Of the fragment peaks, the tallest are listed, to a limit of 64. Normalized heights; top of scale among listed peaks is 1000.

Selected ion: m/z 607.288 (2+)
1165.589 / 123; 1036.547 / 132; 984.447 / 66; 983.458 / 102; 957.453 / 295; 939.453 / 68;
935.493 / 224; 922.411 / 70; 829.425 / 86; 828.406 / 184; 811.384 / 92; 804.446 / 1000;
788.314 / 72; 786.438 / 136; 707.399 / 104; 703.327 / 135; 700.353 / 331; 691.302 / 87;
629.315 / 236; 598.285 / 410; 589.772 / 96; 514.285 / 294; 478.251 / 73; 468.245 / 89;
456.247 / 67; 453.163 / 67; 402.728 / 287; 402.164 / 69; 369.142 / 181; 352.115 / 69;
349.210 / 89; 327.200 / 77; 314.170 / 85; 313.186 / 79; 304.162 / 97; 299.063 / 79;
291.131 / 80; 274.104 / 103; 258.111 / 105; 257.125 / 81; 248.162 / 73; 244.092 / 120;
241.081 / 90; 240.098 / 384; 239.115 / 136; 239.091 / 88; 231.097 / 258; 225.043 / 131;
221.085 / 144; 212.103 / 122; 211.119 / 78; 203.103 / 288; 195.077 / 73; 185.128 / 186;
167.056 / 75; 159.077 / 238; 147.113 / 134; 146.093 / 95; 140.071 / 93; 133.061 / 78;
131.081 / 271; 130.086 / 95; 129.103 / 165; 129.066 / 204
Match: QQEQADSLER(+10.01)
Confidence: near certain, 99%
Also possible: -
Modified residues: a heavy SILAC label on R10
Protein: Nuclear mitotic apparatus protein 1 (NUMA1, Q14980)
Order taken from the database: S7-L8
Annotation: 185.128 (y1) | 239.115 (b2-H2O) | 240.098 (b2-NH3) | 257.125 (b2) | 274.104 (internal-ADS) | 314.170 (y2) | 369.142 (b3-NH3) | 402.164 (internal-QADS) | 514.285 (y4) | 598.285 (prec-H2O^2) | 629.315 (y5) | 700.353 (y6) | 811.384 (y7-NH3) | 828.406 (y7) | 939.453 (y8-H2O) | 957.453 (y8)

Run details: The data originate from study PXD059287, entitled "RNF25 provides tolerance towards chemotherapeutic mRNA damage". The sample was obtained from Homo sapiens. The sample: strain: HAP1; material: cells; dose: 5 µM; time: 4 hours; extract: diGly (ubiquitin remnant) peptide enrichment. The digestion used trypsin. Note that the data were acquired on Q Exactive Plus with HCD fragmentation.